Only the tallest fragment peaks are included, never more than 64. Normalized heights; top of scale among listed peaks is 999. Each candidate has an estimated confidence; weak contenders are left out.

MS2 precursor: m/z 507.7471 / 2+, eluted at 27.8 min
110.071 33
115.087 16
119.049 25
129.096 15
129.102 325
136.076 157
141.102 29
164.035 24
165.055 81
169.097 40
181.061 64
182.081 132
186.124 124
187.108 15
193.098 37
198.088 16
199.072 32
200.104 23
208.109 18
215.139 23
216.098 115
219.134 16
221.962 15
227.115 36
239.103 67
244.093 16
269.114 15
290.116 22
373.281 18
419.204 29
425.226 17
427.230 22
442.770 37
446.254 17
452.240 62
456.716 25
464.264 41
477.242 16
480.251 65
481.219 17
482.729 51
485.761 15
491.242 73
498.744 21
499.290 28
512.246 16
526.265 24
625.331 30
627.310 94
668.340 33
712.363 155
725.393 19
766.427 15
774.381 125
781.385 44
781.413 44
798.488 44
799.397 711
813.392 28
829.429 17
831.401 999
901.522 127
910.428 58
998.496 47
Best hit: SQSSLRSSY
Assignment confidence: 0.99
PTMs: none; Mass error: +1.8 ppm; Explained intensity: 32%; Bond coverage: 6 of 8; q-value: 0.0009; Protein: PDZ and LIM domain protein 2 (PDLIM2, Q96JY6); Residues: 114-122; Residues whose order the peaks leave open: S1-Q2, R6-S7
Identified fragments:
136.076,Y immonium
182.081,y1
198.088,b2-H2O
199.072,b2-NH3
216.098,b2
269.114,y2
498.744,precursor-H2O(2+)
512.246,y4
625.331,y5
712.363,y6
781.385,y7-H2O
799.397,y7
910.428,y8-NH3

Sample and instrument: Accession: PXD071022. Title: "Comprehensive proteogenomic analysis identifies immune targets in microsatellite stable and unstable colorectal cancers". Species sampled: Homo sapiens. Sample conditions: material: primary tumor tissue (colon); clinical group: colorectal adenocarcinoma; extract: HLA class I peptides (W6/32 immunoprecipitation). The workflow contained no protease digestion step. For these measurements the instrument was Orbitrap Ascend.